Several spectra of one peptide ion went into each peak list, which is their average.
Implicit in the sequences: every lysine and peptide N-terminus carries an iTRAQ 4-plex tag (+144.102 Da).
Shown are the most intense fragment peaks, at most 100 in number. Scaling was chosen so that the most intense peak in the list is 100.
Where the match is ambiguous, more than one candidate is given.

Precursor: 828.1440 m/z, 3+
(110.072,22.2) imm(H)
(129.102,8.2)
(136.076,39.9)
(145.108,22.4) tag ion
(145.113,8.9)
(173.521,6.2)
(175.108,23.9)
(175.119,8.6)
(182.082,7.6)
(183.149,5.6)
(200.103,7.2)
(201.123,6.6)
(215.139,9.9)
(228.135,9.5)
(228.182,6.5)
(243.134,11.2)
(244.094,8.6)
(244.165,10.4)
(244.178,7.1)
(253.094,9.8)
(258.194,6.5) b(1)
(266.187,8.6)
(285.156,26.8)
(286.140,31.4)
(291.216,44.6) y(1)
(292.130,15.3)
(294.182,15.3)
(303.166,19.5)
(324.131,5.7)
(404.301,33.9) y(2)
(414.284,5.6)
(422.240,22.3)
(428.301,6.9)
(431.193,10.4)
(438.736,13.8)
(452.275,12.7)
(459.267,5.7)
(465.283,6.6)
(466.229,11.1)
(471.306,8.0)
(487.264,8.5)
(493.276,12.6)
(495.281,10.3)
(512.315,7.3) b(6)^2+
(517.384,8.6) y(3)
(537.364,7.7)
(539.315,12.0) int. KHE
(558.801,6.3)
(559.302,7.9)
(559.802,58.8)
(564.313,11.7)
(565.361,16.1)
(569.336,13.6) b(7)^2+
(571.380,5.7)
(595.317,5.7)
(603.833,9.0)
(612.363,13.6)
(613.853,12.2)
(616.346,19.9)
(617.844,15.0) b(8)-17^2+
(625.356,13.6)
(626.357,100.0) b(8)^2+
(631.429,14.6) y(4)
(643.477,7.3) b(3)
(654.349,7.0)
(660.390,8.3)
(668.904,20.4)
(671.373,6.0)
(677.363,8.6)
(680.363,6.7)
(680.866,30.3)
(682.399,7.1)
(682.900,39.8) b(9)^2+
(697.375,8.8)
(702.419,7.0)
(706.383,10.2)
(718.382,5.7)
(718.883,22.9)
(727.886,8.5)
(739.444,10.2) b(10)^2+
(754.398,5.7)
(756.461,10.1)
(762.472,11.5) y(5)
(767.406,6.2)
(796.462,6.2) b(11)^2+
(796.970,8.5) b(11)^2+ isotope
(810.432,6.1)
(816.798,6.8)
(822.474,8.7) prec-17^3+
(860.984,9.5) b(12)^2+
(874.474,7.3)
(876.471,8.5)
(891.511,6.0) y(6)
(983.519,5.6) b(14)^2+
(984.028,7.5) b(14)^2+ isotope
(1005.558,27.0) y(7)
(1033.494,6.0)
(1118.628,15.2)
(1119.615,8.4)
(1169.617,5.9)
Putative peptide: LLKHENNNLINEMNILK - very strong
Mods: only the fixed ones
Formula: C101[13C]9H188N29[15N]3O30S
Theoretical neutral mass: 2481.4103 Da
Explained intensity: 34%
Source protein: Protein PFC0760c (PFC0760c, O77384)
Location: 1710-1726
Protein's organism: Plasmodium falciparum

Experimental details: Sample organism: Plasmodium falciparum. Fragmentation | HCD.